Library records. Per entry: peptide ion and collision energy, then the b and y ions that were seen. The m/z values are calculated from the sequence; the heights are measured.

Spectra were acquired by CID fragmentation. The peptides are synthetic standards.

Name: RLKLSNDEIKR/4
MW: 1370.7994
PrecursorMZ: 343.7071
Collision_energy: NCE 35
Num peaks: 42
101.743 1 y2+++
133.434 1 b3+++
139.438 1 y3+++
152.111 1 y2++
171.129 1 b4+++
175.119 17 y1+
182.452 1 y4+++
200.139 2 b5+++
208.653 100 y3++
256.189 16 b4++
258.808 1 y6+++
270.192 16 b2+
273.174 8 y4++
276.496 1 b7+++
287.819 2 y7+++
303.214 32 y2+
319.510 4 b8+++
325.514 26 y8+++
330.687 5 y5++
356.727 4 b6++
368.212 1 y9+++
387.709 14 y6++
398.287 32 b3+
405.907 8 y10+++
414.240 33 b7++
416.298 7 y3+
431.225 63 y7++
478.762 36 b8++
487.767 18 y8++
511.371 2 b4+
535.304 1 b9++
545.341 2 y4+
551.814 1 y9++
598.404 1 b5+
599.351 1 b10++
608.356 1 y10++
660.367 2 y5+
712.446 1 b6+
774.410 1 y6+
827.473 1 b7+
861.442 1 y7+
956.516 1 b8+

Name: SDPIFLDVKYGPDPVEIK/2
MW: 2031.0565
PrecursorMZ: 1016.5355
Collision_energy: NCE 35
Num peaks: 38
300.119 1 b3+
389.239 4 y3+
413.203 3 b4+
488.308 2 y4+
508.277 1 b9++
509.266 1 y9++
560.271 6 b5+
573.314 3 y10++
585.361 55 y5+
589.808 2 b10++
618.319 4 b11++
673.356 9 b6+
680.361 3 y12++
700.388 6 y6+
724.359 5 b13++
788.383 16 b7+
797.440 12 y7+
810.438 12 y14++
822.419 4 b15++
854.462 27 y8+
887.451 37 b8+
915.506 100 y16++
943.483 13 b17++
1017.525 2 y9+
1145.620 20 y10+
1178.609 17 b10+
1235.631 5 b11+
1244.688 27 y11+
1332.683 3 b12+
1359.715 17 y12+
1447.710 67 b13+
1472.800 13 y13+
1544.763 2 b14+
1619.868 8 y14+
1643.832 4 b15+
1772.874 7 b16+
1830.005 1 y16+
1885.958 2 b17+

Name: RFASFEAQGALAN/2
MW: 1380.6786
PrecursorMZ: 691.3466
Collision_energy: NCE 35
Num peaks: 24
204.098 1 y2+
317.182 6 y3+
375.214 1 b3+
388.219 1 y4+
405.201 1 b7++
445.241 6 y5+
469.230 1 b8++
497.741 1 b9++
533.259 21 b10++
573.299 8 y6+
589.801 51 b11++
609.314 6 b5+
625.320 100 b12++
644.336 11 y7+
738.357 8 b6+
773.379 2 y8+
809.394 8 b7+
920.447 2 y9+
937.453 16 b8+
994.474 3 b9+
1007.479 2 y10+
1065.511 28 b10+
1178.595 24 b11+
1249.632 6 b12+

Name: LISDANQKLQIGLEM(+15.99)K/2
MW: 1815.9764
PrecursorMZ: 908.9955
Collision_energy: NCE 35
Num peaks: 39
294.148 18 y2+
314.207 2 b3+
423.191 8 y3+
429.234 6 b4+
435.738 1 b8++
474.265 1 y8++
492.280 1 b9++
500.271 6 b5+
536.275 8 y4+
538.313 2 y9++
556.309 3 b10++
593.296 100 y5+
602.342 2 y10++
614.314 8 b6+
641.362 5 b12++
659.363 4 y11++
706.380 61 y6+
742.373 21 b7+
752.395 33 y13++
762.425 9 b14++
795.911 74 y14++
834.439 53 y7+
835.943 23 b15++
852.453 16 y15++
870.468 26 b8+
947.523 66 y8+
983.552 50 b9+
1075.618 43 y9+
1111.611 52 b10+
1203.677 16 y10+
1224.695 100 b11+
1281.716 13 b12+
1317.719 22 y11+
1388.757 9 y12+
1394.800 31 b13+
1503.784 3 y13+
1523.843 42 b14+
1590.816 11 y14+
1670.878 3 b15+

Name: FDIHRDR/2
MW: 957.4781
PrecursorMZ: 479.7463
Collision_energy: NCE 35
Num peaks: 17
175.119 23 y1+
257.126 1 b4++
263.103 1 b2+
290.146 3 y2+
292.157 5 y4++
335.177 1 b5++
348.699 100 y5++
376.187 1 b3+
392.690 1 b6++
406.212 2 y6++
446.247 1 y3+
513.246 1 b4+
583.306 1 y4+
669.347 2 b5+
696.390 1 y5+
784.374 36 b6+
811.417 1 y6+

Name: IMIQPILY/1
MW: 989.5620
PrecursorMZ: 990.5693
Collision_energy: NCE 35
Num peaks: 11
295.165 3 y2+
358.216 2 b3+
408.249 1 y3+
486.274 5 b4+
505.302 68 y4+
583.327 4 b5+
633.361 10 y5+
696.411 35 b6+
746.445 6 y6+
809.495 100 b7+
877.485 1 y7+

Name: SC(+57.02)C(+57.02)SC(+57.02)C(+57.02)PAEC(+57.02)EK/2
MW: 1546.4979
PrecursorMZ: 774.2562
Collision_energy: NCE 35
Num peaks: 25
248.070 7 b2+
276.155 3 y2+
367.163 1 y6++
408.101 9 b3+
436.186 46 y3+
447.178 1 y7++
495.133 4 b4+
527.194 1 y8++
565.229 26 y4+
570.710 1 y9++
636.266 6 y5+
650.725 48 y10++
655.163 10 b5+
730.740 11 y11++
733.319 100 y6+
815.194 23 b6+
893.349 54 y7+
912.247 1 b7+
983.284 15 b8+
1053.380 27 y8+
1112.326 36 b9+
1140.412 45 y9+
1272.357 8 b10+
1300.443 37 y10+
1401.400 12 b11+

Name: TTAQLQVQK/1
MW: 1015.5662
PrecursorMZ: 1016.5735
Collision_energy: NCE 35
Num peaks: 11
374.240 30 y3+
402.198 20 b4+
502.298 58 y4+
515.282 43 b5+
615.382 73 y5+
643.341 49 b6+
742.409 100 b7+
743.441 34 y6+
814.478 76 y7+
870.468 31 b8+
915.526 7 y8+